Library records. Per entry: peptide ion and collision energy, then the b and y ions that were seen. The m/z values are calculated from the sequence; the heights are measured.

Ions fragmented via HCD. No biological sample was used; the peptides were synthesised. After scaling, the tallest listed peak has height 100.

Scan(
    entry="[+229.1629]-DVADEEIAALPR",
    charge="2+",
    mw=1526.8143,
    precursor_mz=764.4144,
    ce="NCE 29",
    moz=np.array([175.119,272.172,345.197,385.256,444.266,456.293,515.303,527.330,630.330,640.414,759.372,769.457,888.415,898.499,1001.499,1013.526,1072.536,1084.563,1143.573,1183.632,1256.657,1353.710]),
    rel_int=np.array([22,56,100,15,44,11,26,13,91,35,24,17,46,52,13,10,15,20,23,19,11,3]),
    annotation=["y1","y2","b1","y3","b2","y4","b3","y5","b4","y6","b5","y7","b6","y8","b7","y9","b8","y10","b9","y11","b10","b11"]
)

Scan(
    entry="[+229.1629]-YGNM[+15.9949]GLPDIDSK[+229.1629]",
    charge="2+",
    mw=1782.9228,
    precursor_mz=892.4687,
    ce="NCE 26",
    moz=np.array([376.276,393.234,450.255,463.308,537.306,564.298,578.335,691.419,711.333,768.355,806.446,881.439,903.498,1016.583,1073.604,1093.519,1206.603,1220.639,1321.630,1334.682,1391.704,1408.662]),
    rel_int=np.array([12,17,5,100,3,9,12,41,6,4,2,35,62,4,10,17,3,2,27,1,5,2]),
    annotation=["y1","b1","b2","y2","y8²⁺","b3","y3","y4","b4","b5","y5","b6","y6","y7","y8","b8","b9","y9","b10","y10","y11","b11"]
)

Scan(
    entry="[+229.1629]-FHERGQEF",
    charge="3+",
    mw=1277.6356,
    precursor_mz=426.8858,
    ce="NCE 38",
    moz=np.array([166.086,257.652,322.174,377.239,400.224,428.735,492.764,514.298,557.286,636.310,643.340,765.353]),
    rel_int=np.array([100,23,11,83,44,60,77,36,16,4,17,7]),
    annotation=["y1","b2²⁺","b3²⁺","b1","b4²⁺","b5²⁺","b6²⁺","b2","b7²⁺","y5","b3","y6"]
)